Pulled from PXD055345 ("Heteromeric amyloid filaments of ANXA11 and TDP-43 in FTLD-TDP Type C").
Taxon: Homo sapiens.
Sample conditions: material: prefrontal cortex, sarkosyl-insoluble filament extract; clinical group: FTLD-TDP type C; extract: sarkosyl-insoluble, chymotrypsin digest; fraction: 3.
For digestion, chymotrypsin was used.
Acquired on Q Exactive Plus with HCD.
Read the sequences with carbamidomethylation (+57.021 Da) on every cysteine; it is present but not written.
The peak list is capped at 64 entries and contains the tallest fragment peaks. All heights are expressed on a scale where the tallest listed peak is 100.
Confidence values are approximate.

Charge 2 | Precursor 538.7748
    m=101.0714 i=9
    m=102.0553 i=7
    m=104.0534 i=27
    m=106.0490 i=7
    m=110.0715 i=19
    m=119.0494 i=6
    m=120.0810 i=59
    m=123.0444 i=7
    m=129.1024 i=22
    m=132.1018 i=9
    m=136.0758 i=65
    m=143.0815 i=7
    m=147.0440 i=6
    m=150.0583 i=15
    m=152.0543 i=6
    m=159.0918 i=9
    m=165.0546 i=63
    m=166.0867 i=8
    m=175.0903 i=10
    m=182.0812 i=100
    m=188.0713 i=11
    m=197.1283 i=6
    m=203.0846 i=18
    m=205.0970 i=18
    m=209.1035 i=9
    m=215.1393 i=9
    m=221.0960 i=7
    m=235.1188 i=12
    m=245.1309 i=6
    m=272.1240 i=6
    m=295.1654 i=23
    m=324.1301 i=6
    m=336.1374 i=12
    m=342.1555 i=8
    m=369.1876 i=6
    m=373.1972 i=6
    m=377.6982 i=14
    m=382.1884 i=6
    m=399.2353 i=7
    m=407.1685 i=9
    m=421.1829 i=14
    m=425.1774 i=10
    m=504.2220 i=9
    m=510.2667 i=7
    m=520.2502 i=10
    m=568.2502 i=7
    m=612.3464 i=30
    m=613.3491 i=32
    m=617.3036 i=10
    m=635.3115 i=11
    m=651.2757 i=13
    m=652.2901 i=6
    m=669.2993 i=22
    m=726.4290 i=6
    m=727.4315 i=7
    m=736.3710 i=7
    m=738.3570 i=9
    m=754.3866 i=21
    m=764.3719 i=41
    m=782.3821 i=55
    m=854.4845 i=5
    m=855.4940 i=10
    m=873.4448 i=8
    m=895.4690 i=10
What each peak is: 182.0812: y1 | 295.1654: y2 | 245.1309: b2 | 382.1884: b3 | 568.2502: b5 | 669.2993: b6 | 782.3821: b7 | 895.4690: b8 | 764.3719: b7-H2O | 754.3866: a7 | 197.1283: internal TI-H2O | 209.1035: internal HA | 215.1393: internal TI | 235.1188: internal PH | 324.1301: internal HAD | 421.1829: internal PHAD | 425.1774: internal HADT | 635.3115: internal PHADTI | 110.0715: immonium H | 120.0810: immonium F | 136.0758: immonium Y
Rank 1: FPHADTIIY [0.99]
Elemental formula: C52H73N11O14; Precursor error: +1.1 ppm; Bonds covered: 6 of 8; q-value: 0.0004; Protein: Transmembrane protein 135 (TMEM135, Q86UB9); Location: 374-382; Species: Homo sapiens